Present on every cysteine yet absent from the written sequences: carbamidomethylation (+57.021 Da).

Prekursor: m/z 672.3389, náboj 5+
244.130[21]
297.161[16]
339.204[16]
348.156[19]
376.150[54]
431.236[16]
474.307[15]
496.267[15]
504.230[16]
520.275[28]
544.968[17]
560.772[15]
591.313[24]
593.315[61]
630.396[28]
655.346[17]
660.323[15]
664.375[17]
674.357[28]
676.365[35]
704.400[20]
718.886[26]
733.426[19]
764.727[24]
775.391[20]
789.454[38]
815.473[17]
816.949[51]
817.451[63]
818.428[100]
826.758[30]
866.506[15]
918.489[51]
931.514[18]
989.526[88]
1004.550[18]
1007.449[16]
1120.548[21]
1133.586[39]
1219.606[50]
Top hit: M[Oxidation]DLEKPNYIVPDYMPVVYDKLPQPPSHR, probability 0.90
Elemental formula: C153H233N37O44S2
Precursor error: +0.2 ppm
Explained intensity: 52%
Backbone bonds with an ion: 10 of 27
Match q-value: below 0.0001
Protein's organism: Homo sapiens
Measured neutral mass: 3356.658 Da
Identified fragments: 244.130 DK internal, 297.161 y5 2+, 339.204 LPQ internal, 348.156 a3, 376.150 b3, 496.267 y4, 504.230 b8 2+, 520.275 YDKL internal, 544.968 y14 3+, 560.772 b9 2+, 593.315 y5, 718.886 y12 2+, 816.949 y14 2+, 817.451 y14 2+ 13C, 818.428 y7, 931.514 y8, 1007.449 b8, 1120.548 b9, 1219.606 b10

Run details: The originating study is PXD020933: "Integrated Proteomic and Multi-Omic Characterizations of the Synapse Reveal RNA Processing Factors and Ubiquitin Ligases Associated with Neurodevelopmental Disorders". The study's record names Homo sapiens and Mus musculus. The sample: strain: hiPSC-derived induced neurons; material: induced neurons; time: 3 weeks; extract: postsynaptic density fraction. The digesting enzyme was trypsin. Instrument used: Q Exactive. Fragmentation used: HCD.